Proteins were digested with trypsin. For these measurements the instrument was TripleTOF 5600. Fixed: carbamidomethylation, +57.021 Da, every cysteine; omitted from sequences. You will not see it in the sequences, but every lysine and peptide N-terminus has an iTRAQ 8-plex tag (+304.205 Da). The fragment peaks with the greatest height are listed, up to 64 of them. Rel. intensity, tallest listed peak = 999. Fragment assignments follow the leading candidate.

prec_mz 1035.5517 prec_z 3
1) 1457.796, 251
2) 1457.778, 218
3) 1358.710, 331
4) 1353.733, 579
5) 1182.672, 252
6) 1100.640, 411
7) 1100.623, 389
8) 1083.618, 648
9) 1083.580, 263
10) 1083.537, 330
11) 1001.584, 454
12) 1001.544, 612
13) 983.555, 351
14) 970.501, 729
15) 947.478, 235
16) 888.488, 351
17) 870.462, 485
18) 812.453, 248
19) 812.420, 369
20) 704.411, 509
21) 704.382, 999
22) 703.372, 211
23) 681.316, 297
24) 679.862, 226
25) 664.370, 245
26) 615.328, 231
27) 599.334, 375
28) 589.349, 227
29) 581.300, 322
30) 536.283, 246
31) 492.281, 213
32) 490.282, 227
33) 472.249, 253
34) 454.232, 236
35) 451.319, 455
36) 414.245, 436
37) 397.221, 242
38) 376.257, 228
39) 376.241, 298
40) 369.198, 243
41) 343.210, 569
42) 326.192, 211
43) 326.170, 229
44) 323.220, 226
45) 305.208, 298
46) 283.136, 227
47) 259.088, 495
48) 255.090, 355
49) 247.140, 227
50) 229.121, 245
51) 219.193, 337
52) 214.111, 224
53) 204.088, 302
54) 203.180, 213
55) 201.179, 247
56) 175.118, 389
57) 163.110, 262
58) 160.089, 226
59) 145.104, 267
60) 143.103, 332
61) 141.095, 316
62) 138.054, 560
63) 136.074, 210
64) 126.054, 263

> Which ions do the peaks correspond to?
| m/z | ion |
|---|---|
| 175.118 | y1 +R |
| 343.210 | y3 +PA |
| 414.245 | y4 +A |
| 599.334 | y6 +GQ |
| 812.453 | y8 +NV |
| 970.501 | y10 +SA |
| 1083.580 | y11 +I |
| 1182.672 | y12 +V |
| 1353.733 | y14 +GN |
| 376.257 | b1 +A |
| 704.382 | b4 +NVD |
| 888.488 | b6 +PS |
| 1001.544 | b7 +L |
| 1100.623 | b8 +V |
| 1358.710 | b10 +EE |
| 1457.778 | b11 +V |
| 397.221 | y4-NH3 |
| 870.462 | b6-H2O |
| 983.555 | b7-H2O |

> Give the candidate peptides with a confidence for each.
ANVDPSLVEEVFFGNVISANVGQAPAR
Estimated confidence: very high
Competing matches: none